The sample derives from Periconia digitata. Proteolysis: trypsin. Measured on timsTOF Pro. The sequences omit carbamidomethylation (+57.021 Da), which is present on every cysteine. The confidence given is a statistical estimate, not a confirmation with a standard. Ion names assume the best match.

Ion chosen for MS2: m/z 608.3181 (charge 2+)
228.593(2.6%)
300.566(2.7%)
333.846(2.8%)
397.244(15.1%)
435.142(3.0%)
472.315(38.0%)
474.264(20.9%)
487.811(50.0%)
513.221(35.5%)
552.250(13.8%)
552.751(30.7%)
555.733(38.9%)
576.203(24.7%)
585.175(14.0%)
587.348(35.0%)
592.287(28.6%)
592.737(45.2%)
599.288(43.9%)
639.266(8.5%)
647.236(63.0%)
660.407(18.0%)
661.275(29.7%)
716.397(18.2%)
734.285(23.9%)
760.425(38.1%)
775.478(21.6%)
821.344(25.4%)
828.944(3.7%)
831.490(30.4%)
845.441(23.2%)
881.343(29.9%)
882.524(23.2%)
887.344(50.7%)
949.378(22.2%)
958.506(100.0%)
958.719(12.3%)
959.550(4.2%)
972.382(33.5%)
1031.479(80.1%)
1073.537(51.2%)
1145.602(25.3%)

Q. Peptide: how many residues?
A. It contains 10 residues.

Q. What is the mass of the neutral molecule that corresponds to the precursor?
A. From (m/z − 1.00728) × 2 we get 1214.622 Da.

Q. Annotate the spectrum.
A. 958.506 [y8] | 587.348 [y5] | 845.441 [y7] | 474.264 [y4] | 716.397 [y6]

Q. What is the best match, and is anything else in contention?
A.
* AWIEEILGER (secure, 98%)

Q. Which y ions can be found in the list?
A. y4, y5, y6, y7 and y8.